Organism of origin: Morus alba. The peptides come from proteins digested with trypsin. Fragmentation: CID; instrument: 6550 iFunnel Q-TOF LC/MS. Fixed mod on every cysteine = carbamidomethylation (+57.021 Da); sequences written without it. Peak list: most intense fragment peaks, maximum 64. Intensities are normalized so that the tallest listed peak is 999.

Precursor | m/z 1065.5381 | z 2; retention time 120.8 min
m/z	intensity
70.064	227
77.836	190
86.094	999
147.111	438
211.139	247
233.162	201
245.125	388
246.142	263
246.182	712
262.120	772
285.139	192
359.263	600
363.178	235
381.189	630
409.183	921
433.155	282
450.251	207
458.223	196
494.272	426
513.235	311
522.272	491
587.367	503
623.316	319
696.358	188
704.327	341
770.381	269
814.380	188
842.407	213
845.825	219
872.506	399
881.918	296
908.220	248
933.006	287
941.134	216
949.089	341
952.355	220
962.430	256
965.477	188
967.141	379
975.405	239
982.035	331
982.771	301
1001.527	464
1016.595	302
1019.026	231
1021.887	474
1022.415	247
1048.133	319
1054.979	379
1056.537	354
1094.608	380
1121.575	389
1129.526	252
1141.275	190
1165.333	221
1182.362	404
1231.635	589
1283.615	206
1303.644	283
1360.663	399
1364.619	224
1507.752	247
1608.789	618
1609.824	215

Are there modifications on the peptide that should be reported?
Yes. Modification(s): deamidation on Q11.

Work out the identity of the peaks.
147.111 (y1+); 246.182 (y2+); 359.263 (y3+); 587.367 (y5+); 872.506 (y8+); 1001.527 (y9+); 1231.635 (y11+); 1360.663 (y12+); 1507.752 (y13+); 1608.789 (y14+); 262.120 (b3+); 409.183 (b4+); 522.272 (b5+); 623.316 (b6+); 770.381 (b7+); 1129.526 (b10+); 381.189 (a4+); 494.272 (a5+); 1056.537 (prec-H2O++); 86.094 (Imm-L/I)

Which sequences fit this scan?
{"GFGFITFETEQ[Deamidated]AVDDLLVK": 0.98}

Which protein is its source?
Nuclear polyadenylated RNA-binding protein 4 (L484_020568, W9SBD2, Morus notabilis), residues 204 to 222.

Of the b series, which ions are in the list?
b3, b4, b5, b6, b7 and b10.